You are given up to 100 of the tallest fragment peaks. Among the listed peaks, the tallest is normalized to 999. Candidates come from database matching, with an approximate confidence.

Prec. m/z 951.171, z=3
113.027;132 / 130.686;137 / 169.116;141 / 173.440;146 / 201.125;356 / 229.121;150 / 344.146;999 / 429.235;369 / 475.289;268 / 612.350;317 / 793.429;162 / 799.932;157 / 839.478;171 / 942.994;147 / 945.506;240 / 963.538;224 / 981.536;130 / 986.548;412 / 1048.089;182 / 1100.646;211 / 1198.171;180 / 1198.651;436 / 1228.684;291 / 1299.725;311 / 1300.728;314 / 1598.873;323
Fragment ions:
  475.289 y5
  612.350 y6 +H
  839.478 y8 +QV
  986.548 y9 +F
  1228.684 y11 +EI
  1299.725 y12 +A
  1598.873 y15 +ADI
  799.932 y15(2+)
  1048.089 y20(2+)
  229.121 b2 +LD
  344.146 b3 +D
  201.125 a2
  945.506 p-NH3(3+)
  1300.728 y12+i
Match: LDDIGENGLNLVADIAEIFQVHGLGTK
How sure: 0.90
Chemical formula: C126H203N33O42
Monoisotopic mass: 2850.4763 Da
Share of listed intensity explained: 65%
Bonds covered: 10 of 26
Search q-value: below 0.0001
Source protein: Probable transaldolase (tal, A0A8S0X336)
Position in protein: 133-159
Order not shown by the fragments: L1-D2, I4-N7, G8-V12, A13-I15, E17-I18, Q20-V21, G23-K27

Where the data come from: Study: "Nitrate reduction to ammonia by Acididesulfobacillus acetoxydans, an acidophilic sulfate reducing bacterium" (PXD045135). This one is from Acididesulfobacillus acetoxydans. Conditions of this sample: strain: DSM 29876; material: cells; medium: anoxic basal medium with glycerol and yeast extract; time: mid-exponential phase; treatment: sulfate as electron acceptor (20 mM sulfate). Protease used: trypsin. The measurements used Orbitrap Exploris 480 as the mass spectrometer and HCD for fragmentation.